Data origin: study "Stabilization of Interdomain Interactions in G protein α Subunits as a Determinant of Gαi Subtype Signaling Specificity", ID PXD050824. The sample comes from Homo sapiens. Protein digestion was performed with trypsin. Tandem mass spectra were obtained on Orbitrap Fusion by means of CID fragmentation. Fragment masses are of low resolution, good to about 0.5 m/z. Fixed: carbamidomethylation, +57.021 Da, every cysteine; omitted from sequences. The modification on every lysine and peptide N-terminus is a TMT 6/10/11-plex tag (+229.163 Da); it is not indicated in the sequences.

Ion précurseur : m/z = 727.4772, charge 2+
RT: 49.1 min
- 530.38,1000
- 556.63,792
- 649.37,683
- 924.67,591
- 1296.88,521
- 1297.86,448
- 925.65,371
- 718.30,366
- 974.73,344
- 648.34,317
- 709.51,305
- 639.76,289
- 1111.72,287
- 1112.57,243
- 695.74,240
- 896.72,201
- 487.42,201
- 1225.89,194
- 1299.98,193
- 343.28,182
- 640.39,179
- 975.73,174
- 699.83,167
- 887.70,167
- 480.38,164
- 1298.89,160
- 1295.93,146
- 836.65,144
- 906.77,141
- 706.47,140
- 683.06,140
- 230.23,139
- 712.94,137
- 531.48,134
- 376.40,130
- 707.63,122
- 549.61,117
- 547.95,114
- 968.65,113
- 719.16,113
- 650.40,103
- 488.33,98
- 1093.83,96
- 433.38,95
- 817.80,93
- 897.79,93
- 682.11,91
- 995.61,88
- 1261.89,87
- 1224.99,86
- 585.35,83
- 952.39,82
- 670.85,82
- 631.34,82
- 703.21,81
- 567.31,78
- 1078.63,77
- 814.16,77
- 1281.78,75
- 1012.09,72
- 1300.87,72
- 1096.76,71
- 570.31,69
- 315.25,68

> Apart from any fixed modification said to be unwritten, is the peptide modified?
No reportable modification.

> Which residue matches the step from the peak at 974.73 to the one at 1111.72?
The separation is 136.99, consistent with histidine (H) at residue mass 137.06.

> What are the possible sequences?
{"LHSKPGK": "high, 99%"}

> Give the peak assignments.
315.25	a1
343.28	b1
376.40	y1
433.38	y2
480.38	b2
530.38	y3
531.48	y3 13C
556.63	y6++
567.31	b3
718.30	prec-H2O++
887.70	y4
896.72	a4
924.67	b4
925.65	b4 13C
974.73	y5
975.73	y5 13C
1078.63	b6
1111.72	y6
1112.57	y6 13C

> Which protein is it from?
Rab11 family-interacting protein 5 (RAB11FIP5, Q9BXF6), residues 148 to 154.

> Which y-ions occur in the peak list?
y1, y2, y3, y4, y5 and y6.

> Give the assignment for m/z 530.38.
m/z 530.38 is identified as y3, representing the last 3 residues (PGK), charge 1+.

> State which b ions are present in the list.
b1, b2, b3, b4 and b6.